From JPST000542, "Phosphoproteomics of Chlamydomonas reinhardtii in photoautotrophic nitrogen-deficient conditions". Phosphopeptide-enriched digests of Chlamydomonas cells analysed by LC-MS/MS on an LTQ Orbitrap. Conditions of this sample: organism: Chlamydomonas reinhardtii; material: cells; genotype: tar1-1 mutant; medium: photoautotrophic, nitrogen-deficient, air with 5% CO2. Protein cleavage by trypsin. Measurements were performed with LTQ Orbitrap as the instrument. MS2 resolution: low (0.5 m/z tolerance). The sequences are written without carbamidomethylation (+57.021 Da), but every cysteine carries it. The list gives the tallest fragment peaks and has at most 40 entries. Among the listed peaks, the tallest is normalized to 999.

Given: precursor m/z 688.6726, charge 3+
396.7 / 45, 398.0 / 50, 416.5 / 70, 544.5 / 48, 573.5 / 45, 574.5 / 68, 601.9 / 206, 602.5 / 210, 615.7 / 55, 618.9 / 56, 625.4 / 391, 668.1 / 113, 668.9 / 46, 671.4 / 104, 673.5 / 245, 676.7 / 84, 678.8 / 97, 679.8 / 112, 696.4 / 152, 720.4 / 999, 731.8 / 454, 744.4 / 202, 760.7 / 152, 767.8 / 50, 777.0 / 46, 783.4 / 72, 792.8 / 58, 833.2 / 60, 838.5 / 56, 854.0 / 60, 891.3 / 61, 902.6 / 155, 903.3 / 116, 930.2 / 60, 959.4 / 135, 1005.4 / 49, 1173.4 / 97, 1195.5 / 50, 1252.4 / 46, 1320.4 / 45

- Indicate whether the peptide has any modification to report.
  Yes, it bears phosphorylation on T10.

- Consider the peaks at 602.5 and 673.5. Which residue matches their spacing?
  The residue matching the gap of 71.0 is alanine (A), residue mass 71.0.

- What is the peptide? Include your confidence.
  EDLGPLPGVT(ph)GGFAAGEVGLK
Reliability: 99%

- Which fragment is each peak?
  416.5 [y4]; 602.5 [y6]; 625.4 [b6]; 671.4 [y15-98(2+)]; 673.5 [y7]; 696.4 [b14(2+)]; 720.4 [y15(2+)]; 731.8 [b15(2+)]; 744.4 [y8]; 760.7 [b16(2+)]; 767.8 [y16-18(2+)]; 903.3 [b19(2+)]; 1005.4 [y11]; 1173.4 [b12]; 1320.4 [b13]

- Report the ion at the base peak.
  Identity of m/z 720.4: y15(2+) - the last 15 residues (PGVTGGFAAGEVGLK), charge 2+.

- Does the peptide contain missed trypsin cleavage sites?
  No site was missed.